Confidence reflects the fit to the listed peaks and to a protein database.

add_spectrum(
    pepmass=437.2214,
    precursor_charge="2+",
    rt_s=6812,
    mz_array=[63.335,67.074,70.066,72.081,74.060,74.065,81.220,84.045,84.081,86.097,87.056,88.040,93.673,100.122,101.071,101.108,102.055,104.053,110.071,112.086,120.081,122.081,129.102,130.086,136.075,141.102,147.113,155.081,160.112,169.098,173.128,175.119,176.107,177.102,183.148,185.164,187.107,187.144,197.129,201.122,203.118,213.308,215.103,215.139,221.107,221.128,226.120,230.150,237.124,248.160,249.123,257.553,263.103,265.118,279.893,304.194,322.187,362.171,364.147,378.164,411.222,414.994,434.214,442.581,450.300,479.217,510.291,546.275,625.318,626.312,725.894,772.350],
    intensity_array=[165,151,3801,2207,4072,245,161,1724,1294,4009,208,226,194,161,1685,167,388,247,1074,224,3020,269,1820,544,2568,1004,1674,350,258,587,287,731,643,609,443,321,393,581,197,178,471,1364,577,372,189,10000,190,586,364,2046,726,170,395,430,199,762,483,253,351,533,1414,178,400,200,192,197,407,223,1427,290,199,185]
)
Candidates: {"TFDVYTK": "99%"}
Modifications: none
Elemental formula: C41H60N8O13
Monoisotopic mass: 872.4280 Da
Precursor mass error: +0.3 ppm
Intensity explained: 58%
Bonds covered: 5 of 6
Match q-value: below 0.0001
Precursor neutral mass: 872.428 Da
Fragment annotation: imm(V) at 72.081, a1 at 74.060, imm(K-17) at 84.081, imm(D) at 88.040, imm(K) at 101.108, imm(F) at 120.081, y1-18 at 129.102, y1-17 at 130.086, imm(Y) at 136.075, y1 at 147.113, int. DV-28 at 187.107, int. DV at 215.103, a2 at 221.128, y2-18 at 230.150, int. YT-28 at 237.124, y2 at 248.160, b2 at 249.123, int. FD at 263.103, int. YT at 265.118, int. FDV at 362.171, b3 at 364.147, int. DVY at 378.164, y3 at 411.222, y4 at 510.291, y5 at 625.318

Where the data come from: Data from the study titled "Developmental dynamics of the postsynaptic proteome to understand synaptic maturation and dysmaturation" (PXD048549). Organisms in this study: Callithrix jacchus and Mus musculus. Experimental condition: health: normal; time: adult; extract: postsynaptic density fraction. For digestion, trypsin was used. The measurements used Q Exactive HF-X as the mass spectrometer and HCD for fragmentation.